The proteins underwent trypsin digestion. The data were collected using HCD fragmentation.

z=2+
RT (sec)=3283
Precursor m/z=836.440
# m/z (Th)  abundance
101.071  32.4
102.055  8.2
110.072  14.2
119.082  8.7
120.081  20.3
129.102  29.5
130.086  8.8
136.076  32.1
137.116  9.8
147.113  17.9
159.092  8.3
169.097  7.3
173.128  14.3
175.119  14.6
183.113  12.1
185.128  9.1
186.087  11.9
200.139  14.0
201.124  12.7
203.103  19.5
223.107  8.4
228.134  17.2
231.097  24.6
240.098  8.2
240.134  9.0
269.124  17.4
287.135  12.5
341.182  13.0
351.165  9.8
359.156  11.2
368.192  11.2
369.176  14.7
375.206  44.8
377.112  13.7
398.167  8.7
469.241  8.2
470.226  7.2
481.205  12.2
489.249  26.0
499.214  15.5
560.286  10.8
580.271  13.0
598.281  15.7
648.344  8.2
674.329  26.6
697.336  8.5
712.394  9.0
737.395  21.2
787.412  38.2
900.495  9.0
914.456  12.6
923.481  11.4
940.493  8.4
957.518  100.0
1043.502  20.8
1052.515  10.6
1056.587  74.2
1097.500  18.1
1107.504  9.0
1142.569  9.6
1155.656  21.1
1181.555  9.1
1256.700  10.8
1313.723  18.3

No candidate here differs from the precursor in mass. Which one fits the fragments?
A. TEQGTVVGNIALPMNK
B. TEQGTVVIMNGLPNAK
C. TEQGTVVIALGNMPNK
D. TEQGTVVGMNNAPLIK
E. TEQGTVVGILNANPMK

Option E. Count of matched b and y ions: 10 for A, 8 for B, 9 for C, 9 for D and 14 for E.

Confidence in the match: 99%
Assignments: 101.071 [imm(Q)], 102.055 [imm(E)], 129.102 [y1-18], 130.086 [y1-17], 147.113 [y1], 173.128 [TV-28 internal], 183.113 [TV-18 internal], 186.087 [QG internal], 200.139 [LN-28 internal], 201.124 [TV internal], 203.103 [a2], 228.134 [LN internal], 231.097 [b2], 269.124 [QGT-18 internal], 287.135 [QGT internal], 359.156 [b3], 375.206 [y3], 398.167 [b4-18], 489.249 [y4], 499.214 [b5-18], 560.286 [y5], 598.281 [b6-18], 674.329 [y6], 712.394 [y14-18(2+)], 787.412 [y7], 900.495 [y8], 940.493 [y9-17], 957.518 [y9], 1056.587 [y10], 1155.656 [y11], 1256.700 [y12], 1313.723 [y13]